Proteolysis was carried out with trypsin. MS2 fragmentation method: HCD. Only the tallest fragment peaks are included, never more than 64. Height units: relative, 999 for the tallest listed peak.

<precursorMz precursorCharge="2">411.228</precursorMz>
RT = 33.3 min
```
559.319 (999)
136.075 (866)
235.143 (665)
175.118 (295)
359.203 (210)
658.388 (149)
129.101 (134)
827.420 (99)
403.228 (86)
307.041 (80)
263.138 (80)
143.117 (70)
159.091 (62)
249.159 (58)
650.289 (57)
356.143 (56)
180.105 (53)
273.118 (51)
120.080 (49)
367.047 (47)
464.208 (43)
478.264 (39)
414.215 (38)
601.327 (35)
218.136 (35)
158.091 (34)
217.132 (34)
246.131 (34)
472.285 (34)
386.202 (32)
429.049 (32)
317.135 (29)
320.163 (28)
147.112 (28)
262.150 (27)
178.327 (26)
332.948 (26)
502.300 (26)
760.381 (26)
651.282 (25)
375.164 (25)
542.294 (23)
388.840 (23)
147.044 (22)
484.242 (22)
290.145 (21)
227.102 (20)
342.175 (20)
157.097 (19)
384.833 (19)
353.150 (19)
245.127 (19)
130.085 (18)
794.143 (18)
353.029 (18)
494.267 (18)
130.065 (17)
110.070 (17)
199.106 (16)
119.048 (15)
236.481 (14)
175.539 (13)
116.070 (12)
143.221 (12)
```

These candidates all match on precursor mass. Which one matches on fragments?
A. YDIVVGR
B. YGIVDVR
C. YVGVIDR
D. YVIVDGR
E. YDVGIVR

C
Matches (b and y ions) = 2 for A, 2 for B, 8 for C, 4 for D and 2 for E.

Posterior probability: 0.99
Peak labels: 175.118: y1; 290.145: y2; 403.228: y3; 502.300: y4; 559.319: y5; 658.388: y6; 263.138: b2; 320.163: b3; 158.091: y1-NH3; 273.118: y2-NH3; 386.202: y3-NH3; 542.294: y5-NH3; 245.127: b2-H2O; 235.143: a2; 129.101: internal-VG-CO; 157.097: internal-VG; 136.075: immonium Y